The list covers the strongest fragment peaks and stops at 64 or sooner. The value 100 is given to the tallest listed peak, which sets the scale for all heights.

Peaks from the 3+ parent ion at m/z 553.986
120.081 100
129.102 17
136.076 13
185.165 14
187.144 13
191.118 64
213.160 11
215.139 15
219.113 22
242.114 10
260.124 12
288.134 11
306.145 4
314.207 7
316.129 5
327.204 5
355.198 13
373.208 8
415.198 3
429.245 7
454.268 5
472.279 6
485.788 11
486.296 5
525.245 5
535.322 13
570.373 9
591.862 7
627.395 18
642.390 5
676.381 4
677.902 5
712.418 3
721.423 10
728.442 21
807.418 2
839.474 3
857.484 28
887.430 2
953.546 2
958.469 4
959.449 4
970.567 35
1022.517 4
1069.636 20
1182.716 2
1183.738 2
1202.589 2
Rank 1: AFSATIVIETGPLKGR
Match probability: 0.99
Other contenders: -
Source protein: DNA/RNA-binding protein KIN17 (Kin, Q8K339); Location: 362-377; Species: Mus musculus; Order taken from the database: A1-F2, P12-R16
Marked peaks:
120.081 100 [immonium F]
129.102 17 [?]
136.076 13 [?]
185.165 14 [int. IV-CO]
187.144 13 [int. TI-CO]
191.118 64 [a2]
213.160 11 [int. IV]
215.139 15 [int. TI]
219.113 22 [b2]
242.114 10 [int. SAT-H2O]
260.124 12 [int. SAT]
288.134 11 [b3-H2O]
306.145 4 [b3]
314.207 7 [int. TIV]
316.129 5 [?]
327.204 5 [?]
355.198 13 [?]
373.208 8 [int. SATI]
415.198 3 [?]
429.245 7 [y8++]
454.268 5 [?]
472.279 6 [?]
485.788 11 [y9++]
486.296 5 [?]
525.245 5 [?]
535.322 13 [y10++]
570.373 9 [y5]
591.862 7 [y11++]
627.395 18 [y6]
642.390 5 [y12++]
676.381 4 [?]
677.902 5 [y13++]
712.418 3 [y14-H2O++]
721.423 10 [y14++]
728.442 21 [y7]
807.418 2 [?]
839.474 3 [y8-H2O]
857.484 28 [y8]
887.430 2 [?]
953.546 2 [y9-NH3]
958.469 4 [?]
959.449 4 [?]
970.567 35 [y9]
1022.517 4 [?]
1069.636 20 [y10]
1182.716 2 [y11]
1183.738 2 [?]
1202.589 2 [?]

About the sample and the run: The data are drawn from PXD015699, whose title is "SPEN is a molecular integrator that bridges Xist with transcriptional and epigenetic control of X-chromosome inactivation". The sample was taken from Mus musculus. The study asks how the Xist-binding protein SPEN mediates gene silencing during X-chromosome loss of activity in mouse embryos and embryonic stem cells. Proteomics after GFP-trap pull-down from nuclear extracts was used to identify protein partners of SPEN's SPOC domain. Cleaved with trypsin. Which instrument and fragmentation? Q Exactive HF-X and HCD.